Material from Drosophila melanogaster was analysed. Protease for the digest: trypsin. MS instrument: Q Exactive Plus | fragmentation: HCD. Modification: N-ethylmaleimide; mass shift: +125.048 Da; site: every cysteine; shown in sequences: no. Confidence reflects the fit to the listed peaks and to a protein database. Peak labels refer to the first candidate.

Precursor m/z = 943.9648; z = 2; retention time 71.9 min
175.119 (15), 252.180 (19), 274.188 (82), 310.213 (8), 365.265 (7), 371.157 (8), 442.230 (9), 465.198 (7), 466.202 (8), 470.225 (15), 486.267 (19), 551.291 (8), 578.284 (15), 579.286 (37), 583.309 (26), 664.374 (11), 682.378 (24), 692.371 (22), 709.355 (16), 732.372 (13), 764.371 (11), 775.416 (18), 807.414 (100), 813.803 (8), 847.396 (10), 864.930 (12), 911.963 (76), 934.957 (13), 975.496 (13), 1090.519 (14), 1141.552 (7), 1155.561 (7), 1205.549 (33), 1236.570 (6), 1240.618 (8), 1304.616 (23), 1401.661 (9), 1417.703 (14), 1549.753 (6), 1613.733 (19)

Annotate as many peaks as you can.
  175.119 y1
  274.188 y2
  486.267 y4
  732.372 y6
  847.396 y7
  975.496 y8
  1090.519 y9
  1205.549 y10
  1304.616 y11
  1417.703 y12
  709.355 y12(2+)
  807.414 y14(2+)
  864.930 y15(2+)
  371.157 b4
  470.225 b5
  583.309 b6
  682.378 b7
  1155.561 b11
  578.284 b11(2+)
  1401.661 b13
  1613.733 b15
  1141.552 y10-64
  1240.618 y11-64
  775.416 y14-64(2+)
  664.374 b7-18
  442.230 a5
  911.963 parent-64(2+)
  934.957 parent-18(2+)
  310.213 int(PVL)

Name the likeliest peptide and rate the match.
GTDPVLVDDKDVM[+15.9949]PDVR (confidence 0.99)

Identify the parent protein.
Glucose-6-phosphate isomerase (Pgi, P52029), residues 112 to 128.